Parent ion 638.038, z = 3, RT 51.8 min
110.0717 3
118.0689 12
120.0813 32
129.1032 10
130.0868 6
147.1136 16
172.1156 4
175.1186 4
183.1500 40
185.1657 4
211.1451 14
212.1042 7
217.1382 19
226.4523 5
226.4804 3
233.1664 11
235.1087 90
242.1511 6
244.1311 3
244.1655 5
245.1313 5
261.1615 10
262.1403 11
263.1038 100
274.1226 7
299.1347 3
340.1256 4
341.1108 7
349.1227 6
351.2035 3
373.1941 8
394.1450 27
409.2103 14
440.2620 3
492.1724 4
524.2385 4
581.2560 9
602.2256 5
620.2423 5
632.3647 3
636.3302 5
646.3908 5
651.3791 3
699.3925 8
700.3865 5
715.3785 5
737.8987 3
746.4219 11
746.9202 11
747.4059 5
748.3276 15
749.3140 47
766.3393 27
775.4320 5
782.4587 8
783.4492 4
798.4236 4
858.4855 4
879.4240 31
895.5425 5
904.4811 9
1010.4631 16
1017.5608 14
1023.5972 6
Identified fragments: {"y1": 147.1136, "y4": 440.2620, "y7": 782.4587, "y8": 895.5425, "y9": 1023.5972, "y14++": 746.4219, "b2": 211.1451, "b10": 1017.5608, "y1-H2O": 129.1032, "y1-NH3": 130.0868, "y14-NH3++": 737.8987, "a2": 183.1500, "imm H": 110.0717, "y14++ M+1": 746.9202}
Call: PIPIPNSGLQITQLGHVK 0.90
Modifications: none
Chemical formula: C87H146N24O24
Precursor neutral mass: 1911.092 Da
Order not fixed by the main ion series: P1-I2, P3-I4, P5-L9, T12-L14, G15-V17

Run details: Proteins were proteolysed with trypsin. Note that fragmentation was by HCD.